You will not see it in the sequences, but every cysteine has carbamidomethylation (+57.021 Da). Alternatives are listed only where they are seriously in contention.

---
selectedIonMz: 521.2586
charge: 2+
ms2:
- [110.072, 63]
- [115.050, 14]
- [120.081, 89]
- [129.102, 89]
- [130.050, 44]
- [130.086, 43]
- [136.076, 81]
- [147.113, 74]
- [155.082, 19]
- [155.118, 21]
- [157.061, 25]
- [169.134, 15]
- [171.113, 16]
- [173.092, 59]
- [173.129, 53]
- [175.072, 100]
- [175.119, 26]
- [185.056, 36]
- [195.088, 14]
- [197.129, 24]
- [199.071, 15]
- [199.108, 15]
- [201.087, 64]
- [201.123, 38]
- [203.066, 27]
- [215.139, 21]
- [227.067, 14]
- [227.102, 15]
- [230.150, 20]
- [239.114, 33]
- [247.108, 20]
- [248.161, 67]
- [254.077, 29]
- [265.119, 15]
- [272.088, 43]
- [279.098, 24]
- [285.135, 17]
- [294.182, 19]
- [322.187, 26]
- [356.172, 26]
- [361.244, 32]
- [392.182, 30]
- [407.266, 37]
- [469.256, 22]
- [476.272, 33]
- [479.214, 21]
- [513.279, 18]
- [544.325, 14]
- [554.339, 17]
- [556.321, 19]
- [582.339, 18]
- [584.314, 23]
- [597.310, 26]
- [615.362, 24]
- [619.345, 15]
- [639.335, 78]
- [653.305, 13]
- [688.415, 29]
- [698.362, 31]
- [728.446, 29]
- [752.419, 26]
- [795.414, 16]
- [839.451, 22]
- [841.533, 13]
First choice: DSSLYDITK
Confidence in the match: 99%
Mass error: +0.0 ppm
Explained intensity: 40%
Bond coverage: 7 of 8
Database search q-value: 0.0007
Order not shown by the fragments: D1-S2
Ion assignments:
- y1, 147.113
- y2, 248.161
- y3, 361.244
- y4, 476.272
- y5, 639.335
- y6, 752.419
- y7, 839.451
- b2, 203.066
- y1-H2O, 129.102
- y1-NH3, 130.086
- y2-H2O, 230.150
- b2-H2O, 185.056
- b3-H2O, 272.088
- a2, 175.072
- internal LYD, 392.182
- internal SLYD, 479.214
- immonium Y, 136.076

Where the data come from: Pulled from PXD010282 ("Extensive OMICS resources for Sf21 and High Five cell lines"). Species in the dataset: Spodoptera frugiperda and Trichoplusia ni. Experimental condition: strain: Sf21; material: cells; extract: tryptic peptides, high pH reversed-phase prefractionated; method: MaxQuant Andromeda peak list, HCD FTMS. Enzymatic digestion was performed using trypsin. Charge deconvolution was applied to those fragments whose charge was readable.